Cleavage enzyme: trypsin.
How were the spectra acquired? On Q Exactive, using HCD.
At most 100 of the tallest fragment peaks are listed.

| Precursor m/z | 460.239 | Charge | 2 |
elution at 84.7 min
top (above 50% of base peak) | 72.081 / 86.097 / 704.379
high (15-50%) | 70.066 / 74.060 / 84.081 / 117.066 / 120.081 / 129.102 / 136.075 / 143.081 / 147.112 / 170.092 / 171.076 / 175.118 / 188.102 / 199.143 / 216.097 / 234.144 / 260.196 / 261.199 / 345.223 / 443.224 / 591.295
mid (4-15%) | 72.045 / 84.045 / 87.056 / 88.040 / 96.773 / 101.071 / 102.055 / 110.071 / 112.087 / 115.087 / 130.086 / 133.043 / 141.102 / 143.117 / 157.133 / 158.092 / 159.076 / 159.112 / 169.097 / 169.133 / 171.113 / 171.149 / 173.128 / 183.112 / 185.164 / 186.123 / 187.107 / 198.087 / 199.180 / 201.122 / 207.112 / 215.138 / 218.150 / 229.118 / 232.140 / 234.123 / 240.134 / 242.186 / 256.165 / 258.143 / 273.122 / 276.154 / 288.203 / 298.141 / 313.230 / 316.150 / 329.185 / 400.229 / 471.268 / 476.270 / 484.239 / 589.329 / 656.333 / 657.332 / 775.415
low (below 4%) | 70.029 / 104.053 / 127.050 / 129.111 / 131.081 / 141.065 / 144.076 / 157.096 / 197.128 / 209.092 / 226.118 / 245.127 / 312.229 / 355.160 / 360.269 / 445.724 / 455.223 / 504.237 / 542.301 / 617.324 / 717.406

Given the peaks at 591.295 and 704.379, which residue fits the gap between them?
The separation is 113.084, consistent with leucine or isoleucine (L/I) at residue mass 113.084.

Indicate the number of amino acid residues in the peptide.
Residues: 8.

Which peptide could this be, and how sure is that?
(+57.02)-SAIDSIEK
P(correct): 0.85
Could also be: something else, probability 0.15

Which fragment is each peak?
147.112 → y1
276.154 → y2
476.270 → y4
591.295 → y5
704.379 → y6
775.415 → y7
216.097 → b2
129.102 → y1-H2O
130.086 → y1-NH3
258.143 → y2-H2O
198.087 → b2-H2O
117.066 → a1
188.102 → a2
298.141 → internal-IDS-H2O
316.150 → internal-IDS
84.045 → immonium E-H2O
84.081 → immonium K-NH3
86.097 → immonium L/I
88.040 → immonium D
102.055 → immonium E

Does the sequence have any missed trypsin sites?
Missed sites: 0.

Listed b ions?
b2.